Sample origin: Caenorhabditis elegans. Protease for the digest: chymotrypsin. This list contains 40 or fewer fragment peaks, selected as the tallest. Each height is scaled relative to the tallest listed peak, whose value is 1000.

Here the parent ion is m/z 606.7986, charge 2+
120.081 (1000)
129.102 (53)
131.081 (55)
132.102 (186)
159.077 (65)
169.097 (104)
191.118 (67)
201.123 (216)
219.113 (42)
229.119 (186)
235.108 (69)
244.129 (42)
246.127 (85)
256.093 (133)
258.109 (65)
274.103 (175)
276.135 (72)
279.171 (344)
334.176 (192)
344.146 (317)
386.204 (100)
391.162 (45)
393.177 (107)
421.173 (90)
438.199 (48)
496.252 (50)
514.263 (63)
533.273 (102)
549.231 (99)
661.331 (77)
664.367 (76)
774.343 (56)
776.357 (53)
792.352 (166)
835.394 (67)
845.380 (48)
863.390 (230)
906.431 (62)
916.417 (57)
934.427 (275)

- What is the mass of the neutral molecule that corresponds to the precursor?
  1211.583 Da. Working: subtract the proton mass 1.00728 from the m/z, then multiply by 2.

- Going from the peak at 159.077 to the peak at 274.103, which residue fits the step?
  It works out to 115.026, which fits aspartate (D) (residue mass 115.027).

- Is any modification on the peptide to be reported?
  Negative.

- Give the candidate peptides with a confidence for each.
  ASDFQKDAAFL [99%]

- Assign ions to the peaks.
  y1 +L 132.102; y2 +F 279.171; y6 664.367; b2 +AS 159.077; b3 +D 274.103; b4 +F 421.173; b5 +Q 549.231; b7 +KD 792.352; b8 +A 863.390; b9 +A 934.427; b3-18 256.093; b7-18 774.343; b8-18 845.380; b9-18 916.417; a2 131.081; a4 393.177; a8 835.394; a9 906.431; int(AF-28) 191.118; int(AF) 219.113; int(KD) 244.129; int(DAA) 258.109; int(FQ) 276.135; int(KDAA) 386.204; int(DFQ) 391.162; F immonium 120.081

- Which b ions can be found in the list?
  b2, b3, b4, b5, b7, b8 and b9.